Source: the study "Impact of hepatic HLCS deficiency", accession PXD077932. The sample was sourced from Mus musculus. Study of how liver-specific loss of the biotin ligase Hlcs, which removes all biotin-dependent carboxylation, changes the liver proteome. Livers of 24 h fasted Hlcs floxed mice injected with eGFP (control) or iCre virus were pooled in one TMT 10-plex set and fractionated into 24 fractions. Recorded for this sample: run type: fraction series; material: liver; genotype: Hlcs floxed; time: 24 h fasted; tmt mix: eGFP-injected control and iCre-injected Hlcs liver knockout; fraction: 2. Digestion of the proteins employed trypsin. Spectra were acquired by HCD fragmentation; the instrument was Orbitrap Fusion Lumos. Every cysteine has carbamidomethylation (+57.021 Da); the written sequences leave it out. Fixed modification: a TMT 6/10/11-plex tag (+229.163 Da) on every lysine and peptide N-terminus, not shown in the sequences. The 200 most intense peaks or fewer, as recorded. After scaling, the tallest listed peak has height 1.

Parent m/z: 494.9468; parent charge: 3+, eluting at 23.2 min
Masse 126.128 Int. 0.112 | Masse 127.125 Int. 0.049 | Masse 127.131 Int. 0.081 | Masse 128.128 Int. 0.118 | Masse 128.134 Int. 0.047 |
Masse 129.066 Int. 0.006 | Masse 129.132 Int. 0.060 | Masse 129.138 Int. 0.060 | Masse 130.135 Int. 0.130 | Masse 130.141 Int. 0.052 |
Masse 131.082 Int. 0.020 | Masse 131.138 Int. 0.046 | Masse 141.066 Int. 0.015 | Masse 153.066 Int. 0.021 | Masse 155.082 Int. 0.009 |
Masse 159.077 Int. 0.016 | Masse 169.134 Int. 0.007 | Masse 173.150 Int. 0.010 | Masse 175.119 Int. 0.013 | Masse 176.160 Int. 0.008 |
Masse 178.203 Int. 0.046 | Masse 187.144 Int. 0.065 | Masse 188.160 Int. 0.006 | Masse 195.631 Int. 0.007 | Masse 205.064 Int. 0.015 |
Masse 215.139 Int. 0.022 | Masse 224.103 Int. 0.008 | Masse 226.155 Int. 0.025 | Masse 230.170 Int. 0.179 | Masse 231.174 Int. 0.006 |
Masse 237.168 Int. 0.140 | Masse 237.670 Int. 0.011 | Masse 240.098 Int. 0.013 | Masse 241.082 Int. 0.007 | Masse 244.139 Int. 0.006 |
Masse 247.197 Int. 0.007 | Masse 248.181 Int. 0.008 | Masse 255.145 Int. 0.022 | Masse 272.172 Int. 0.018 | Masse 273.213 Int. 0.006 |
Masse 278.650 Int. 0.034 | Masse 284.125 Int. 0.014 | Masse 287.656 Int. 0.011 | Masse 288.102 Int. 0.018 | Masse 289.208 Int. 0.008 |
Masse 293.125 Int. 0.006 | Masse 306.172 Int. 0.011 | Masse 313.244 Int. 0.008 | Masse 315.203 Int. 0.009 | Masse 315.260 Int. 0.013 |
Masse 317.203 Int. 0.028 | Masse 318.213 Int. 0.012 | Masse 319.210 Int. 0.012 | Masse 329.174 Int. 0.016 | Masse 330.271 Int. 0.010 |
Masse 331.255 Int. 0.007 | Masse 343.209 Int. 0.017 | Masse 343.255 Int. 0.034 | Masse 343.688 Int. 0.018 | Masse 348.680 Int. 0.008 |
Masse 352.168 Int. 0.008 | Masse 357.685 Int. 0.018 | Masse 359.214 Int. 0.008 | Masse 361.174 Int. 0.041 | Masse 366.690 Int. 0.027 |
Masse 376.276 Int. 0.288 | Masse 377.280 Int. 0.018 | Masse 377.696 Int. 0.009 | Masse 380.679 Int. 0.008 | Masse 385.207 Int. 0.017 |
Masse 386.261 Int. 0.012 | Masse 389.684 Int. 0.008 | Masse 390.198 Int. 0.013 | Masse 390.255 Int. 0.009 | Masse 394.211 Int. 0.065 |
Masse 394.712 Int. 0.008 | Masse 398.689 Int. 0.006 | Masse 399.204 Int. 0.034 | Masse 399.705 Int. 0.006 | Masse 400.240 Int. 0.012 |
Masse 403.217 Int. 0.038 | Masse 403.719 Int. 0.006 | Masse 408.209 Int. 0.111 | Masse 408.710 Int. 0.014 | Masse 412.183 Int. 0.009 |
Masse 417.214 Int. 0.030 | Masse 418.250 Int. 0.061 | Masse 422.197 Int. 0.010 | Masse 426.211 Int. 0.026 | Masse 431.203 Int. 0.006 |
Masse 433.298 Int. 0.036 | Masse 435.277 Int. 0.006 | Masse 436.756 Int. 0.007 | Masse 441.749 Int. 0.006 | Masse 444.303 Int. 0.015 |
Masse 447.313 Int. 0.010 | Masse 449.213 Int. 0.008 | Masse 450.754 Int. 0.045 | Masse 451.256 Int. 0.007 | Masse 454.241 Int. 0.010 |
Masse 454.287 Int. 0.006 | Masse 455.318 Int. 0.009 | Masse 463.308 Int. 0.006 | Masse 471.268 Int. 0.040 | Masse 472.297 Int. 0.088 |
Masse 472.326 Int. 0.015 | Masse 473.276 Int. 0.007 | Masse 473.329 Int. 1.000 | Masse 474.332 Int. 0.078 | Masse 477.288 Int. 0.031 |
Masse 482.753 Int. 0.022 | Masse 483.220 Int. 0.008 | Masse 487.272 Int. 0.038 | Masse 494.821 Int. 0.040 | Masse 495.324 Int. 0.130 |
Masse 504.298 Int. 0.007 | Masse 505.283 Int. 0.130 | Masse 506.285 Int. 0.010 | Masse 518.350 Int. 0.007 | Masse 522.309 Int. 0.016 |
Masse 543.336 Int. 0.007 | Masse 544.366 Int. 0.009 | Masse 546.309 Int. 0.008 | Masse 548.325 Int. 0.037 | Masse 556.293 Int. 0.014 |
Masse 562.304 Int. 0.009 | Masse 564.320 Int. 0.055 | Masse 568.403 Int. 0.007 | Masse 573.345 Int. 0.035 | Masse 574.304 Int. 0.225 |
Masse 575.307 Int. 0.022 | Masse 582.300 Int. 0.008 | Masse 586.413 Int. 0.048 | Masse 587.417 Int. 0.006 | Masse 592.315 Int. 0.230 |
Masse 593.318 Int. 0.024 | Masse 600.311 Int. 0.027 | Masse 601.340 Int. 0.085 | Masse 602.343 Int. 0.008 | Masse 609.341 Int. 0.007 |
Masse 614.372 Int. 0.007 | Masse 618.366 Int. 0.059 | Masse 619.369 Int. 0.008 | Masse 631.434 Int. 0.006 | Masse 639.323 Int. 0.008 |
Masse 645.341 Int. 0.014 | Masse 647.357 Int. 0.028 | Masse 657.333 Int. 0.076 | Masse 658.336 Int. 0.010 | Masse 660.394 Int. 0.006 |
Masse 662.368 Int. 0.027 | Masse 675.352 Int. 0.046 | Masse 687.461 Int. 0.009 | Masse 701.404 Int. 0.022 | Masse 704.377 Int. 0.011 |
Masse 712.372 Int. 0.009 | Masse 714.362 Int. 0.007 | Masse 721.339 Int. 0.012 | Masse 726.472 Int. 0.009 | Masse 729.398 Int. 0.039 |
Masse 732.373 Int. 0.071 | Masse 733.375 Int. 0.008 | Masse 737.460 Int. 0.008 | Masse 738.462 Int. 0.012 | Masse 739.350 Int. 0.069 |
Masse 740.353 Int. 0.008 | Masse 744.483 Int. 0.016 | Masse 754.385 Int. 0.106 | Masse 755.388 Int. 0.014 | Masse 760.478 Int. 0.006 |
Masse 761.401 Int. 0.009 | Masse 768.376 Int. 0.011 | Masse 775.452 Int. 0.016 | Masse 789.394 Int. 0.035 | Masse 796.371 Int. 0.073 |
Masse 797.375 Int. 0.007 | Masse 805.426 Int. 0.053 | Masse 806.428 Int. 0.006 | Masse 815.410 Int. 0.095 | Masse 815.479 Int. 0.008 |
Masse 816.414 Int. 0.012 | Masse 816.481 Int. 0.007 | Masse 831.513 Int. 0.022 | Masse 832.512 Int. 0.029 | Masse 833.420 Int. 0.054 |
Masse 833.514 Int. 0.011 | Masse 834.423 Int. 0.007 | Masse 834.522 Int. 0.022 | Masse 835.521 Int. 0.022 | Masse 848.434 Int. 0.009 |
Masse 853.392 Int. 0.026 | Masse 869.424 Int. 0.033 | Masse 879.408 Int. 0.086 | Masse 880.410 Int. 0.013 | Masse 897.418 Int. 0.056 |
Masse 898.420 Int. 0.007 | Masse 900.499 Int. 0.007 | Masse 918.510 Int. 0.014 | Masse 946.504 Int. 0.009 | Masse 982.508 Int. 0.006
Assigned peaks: y1 +K (376.276), y2 +P (473.329), y2 2+ (237.168), y3 +L (586.413), y4 +T (687.461), y5 +G (744.483), b1 +S (317.203), b2 +T (418.250), b3 +S (505.283), b4 +S (592.315), b5 +M(ox) (739.350), b6 +G (796.371), b7 +T (897.418), y2-H2O (455.318), y3-H2O (568.403), y5-H2O (726.472), b2-H2O (400.240), b3-H2O (487.272), b4-H2O (574.304), b5-CH4SO (675.352), b5-H2O (721.339), b6-CH4SO (732.373), b7-CH4SO (833.420), b7-H2O (879.408), b8-CH4SO (946.504), a1 (289.208), a2 (390.255), a3 (477.288), a4 (564.320), a6 (768.376), a7 (869.424), internal-GT-CO (131.082), internal-GT-H2O (141.066), internal-GT (159.077), internal-TL-CO (187.144), internal-M(ox)G (205.064), internal-TL (215.139), intact tag (230.170), tag reporter (126.128), tag reporter (127.125), tag reporter (127.131), tag reporter (128.128), tag reporter (128.134), tag reporter (129.132), tag reporter (129.138), tag reporter (130.135), tag reporter (130.141), tag reporter (131.138), intact tag M+1 (231.174), y2 2+ M+1 (237.670), y1 M+1 (377.280), y2 M+1 (474.332), b3 M+1 (506.285), b4-H2O M+1 (575.307), y3 M+1 (587.417), b4 M+1 (593.318), b6-CH4SO M+1 (733.375), b5 M+1 (740.353), b6 M+1 (797.375), b7-CH4SO M+1 (834.423), b7-H2O M+1 (880.410), b7 M+1 (898.420)
Sequence: STSSM(ox)GTLPK
P(correct): 0.99
Chemical formula: C57[13C]8H113N13[15N]2O21S; Calculated mass: 1481.8165 Da; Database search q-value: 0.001; Taxon: Mus musculus; Measured neutral mass: 1481.819 Da